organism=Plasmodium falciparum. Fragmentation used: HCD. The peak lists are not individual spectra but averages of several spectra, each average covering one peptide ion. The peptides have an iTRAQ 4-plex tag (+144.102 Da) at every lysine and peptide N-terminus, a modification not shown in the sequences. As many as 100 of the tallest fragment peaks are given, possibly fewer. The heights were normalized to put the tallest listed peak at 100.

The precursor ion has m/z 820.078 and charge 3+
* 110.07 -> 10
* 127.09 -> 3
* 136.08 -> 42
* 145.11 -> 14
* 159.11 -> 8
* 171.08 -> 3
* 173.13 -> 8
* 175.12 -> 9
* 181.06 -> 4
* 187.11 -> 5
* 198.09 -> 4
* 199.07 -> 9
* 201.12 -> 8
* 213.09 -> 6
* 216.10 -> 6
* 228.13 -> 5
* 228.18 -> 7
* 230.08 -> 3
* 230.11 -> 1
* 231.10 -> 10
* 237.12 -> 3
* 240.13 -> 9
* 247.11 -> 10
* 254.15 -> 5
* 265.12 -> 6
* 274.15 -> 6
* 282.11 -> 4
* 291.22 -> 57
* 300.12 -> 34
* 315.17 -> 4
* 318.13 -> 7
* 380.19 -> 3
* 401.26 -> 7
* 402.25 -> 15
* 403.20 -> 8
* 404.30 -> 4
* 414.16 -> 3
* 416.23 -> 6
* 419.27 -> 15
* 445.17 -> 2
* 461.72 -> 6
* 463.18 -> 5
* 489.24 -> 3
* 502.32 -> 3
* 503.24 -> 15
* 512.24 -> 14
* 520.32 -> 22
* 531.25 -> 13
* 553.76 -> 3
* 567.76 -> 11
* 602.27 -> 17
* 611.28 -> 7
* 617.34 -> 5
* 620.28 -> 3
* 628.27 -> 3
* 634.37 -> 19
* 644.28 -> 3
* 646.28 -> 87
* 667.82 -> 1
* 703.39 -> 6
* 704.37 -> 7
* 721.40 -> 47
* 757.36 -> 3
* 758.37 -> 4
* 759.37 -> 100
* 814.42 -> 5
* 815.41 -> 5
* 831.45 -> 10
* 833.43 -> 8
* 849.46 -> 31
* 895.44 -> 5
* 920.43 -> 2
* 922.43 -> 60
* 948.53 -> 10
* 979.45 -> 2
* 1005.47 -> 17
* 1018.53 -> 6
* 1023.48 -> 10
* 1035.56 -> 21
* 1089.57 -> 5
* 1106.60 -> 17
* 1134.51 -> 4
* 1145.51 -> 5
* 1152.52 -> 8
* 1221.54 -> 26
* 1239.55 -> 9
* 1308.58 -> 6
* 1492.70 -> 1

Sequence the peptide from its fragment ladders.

Precursor at m/z 820.078 and 3+, hence neutral mass 2457.212 Da.

y series | from C-terminus | start H2O + H+ (19.018):
y1 291.22: +272.20 = K(+144.10)
y2 419.27: +128.05 = Q
y3 520.32: +101.05 = T
y4 634.37: +114.05 = N
y5 721.40: +87.03 = S
y6 849.46: +128.06 = Q
y7 948.53: +99.07 = V
y8 1035.56: +87.03 = S
y9 1106.60: +71.04 = A
Spacing between the final y ion and MH+: 1351.62 = a gap, left open

b series, read from the N-terminus, beginning at a proton (1.007):
b1 274.15: +273.14 = E with the terminal +144.10
b2 403.20: +129.05 = E
b3 531.25: +128.05 = Q
b4 646.28: +115.03 = D
b5 759.37: +113.09 = L/I
b6 922.43: +163.06 = Y
b7 1023.48: +101.05 = T
b8 1152.52: +129.04 = E
b9 1239.55: +87.03 = S

b 1239.55 plus y 1106.60 differs from the neutral mass plus two protons by 113.08 = L/I

The matching sequence is EEQDLYTESIASVQSNTQK, which has a calculated mass of 2457.211 Da. Note that the steps do not separate L from I.

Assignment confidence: 99%
Peak identities: 759.37: b5; 646.28: b4; 922.43: b6; 291.22: y1; 721.40: y5; 136.08: imm Y; 300.12: int TES-H2O; 849.46: y6; 1221.54: b9-H2O; 520.32: y3; 1035.56: y8; 634.37: y4; 1005.47: b7-H2O; 1106.60: y9; 419.27: y2; 402.25: y2-NH3; 145.11: cleaved tag; 531.25: b3; 247.11: int YT-H2O; 831.45: y6-H2O; 231.10: int TE; 948.53: y7; 1023.48: b7; 1239.55: b9; 201.12: int SI; 159.11: int SV-CO; 1152.52: b8; 403.20: b2; 173.13: int SI-CO; 704.37: y5-NH3; 401.26: y2-H2O; 318.13: int TES; 216.10: int QS; 213.09: int TE-H2O; 416.23: y6-H2O++; 1018.53: y8-NH3; 703.39: y5-H2O; 265.12: int YT; 274.15: b1; 617.34: y4-NH3; 228.13: int VQ; 1089.57: y9-NH3; 187.11: int SV; 1134.51: b8-H2O; 198.09: int QS-H2O; 315.17: int SVQ; 502.32: y3-H2O; 628.27: b4-H2O; 237.12: int YT-CO; 230.11: int TQ; 1492.70: b12-H2O